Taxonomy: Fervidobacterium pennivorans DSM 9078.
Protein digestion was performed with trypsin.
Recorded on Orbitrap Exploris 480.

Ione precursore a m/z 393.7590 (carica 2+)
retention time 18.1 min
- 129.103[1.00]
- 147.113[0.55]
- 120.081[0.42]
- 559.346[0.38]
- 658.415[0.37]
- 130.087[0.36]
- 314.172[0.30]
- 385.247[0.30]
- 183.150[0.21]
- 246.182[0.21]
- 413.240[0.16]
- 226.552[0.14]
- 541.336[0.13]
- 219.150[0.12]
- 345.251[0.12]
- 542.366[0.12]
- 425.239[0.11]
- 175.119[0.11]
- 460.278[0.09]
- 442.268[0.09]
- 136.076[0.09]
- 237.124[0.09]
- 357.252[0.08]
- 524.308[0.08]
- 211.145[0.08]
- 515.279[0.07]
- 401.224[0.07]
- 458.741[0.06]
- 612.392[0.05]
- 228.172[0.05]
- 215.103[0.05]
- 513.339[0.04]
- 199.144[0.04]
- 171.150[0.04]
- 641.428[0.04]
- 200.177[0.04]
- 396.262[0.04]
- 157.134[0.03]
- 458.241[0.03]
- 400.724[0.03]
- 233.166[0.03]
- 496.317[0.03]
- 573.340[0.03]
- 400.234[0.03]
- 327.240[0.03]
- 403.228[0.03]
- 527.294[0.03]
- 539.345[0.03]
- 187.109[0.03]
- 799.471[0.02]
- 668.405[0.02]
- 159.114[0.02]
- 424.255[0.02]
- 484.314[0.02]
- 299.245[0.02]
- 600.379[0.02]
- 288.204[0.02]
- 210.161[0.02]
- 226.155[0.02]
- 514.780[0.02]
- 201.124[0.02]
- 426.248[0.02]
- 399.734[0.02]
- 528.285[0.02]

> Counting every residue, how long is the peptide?
7 residues long.

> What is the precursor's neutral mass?
By the relation M = (m/z − 1.00728) × 2, M is 785.503 Da.

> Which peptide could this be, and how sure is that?
KVVDVVK (firm, 99%)

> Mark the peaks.
129.103,y1-H2O
147.113,y1
559.346,y5
658.415,y6
130.087,y1-NH3
314.172,internal VVD
385.247,prec-NH3++
246.182,y2
413.240,internal VVDV
541.336,b5
345.251,y3
425.239,b4-NH3
460.278,y4
442.268,b4
524.308,b5-NH3
211.145,b2-NH3
228.172,b2
215.103,internal VD
513.339,a5
199.144,internal VV
171.150,internal VV-CO
200.177,a2
327.240,b3
187.109,internal VD-CO
424.255,b4-H2O
299.245,a3
210.161,b2-H2O

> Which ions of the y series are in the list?
y1, y2, y3, y4, y5 and y6.

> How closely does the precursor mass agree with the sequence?
Theoretical m/z 393.7578; mass error +3.0 ppm.

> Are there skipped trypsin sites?
Cleavage was missed after K1, for a total of 1.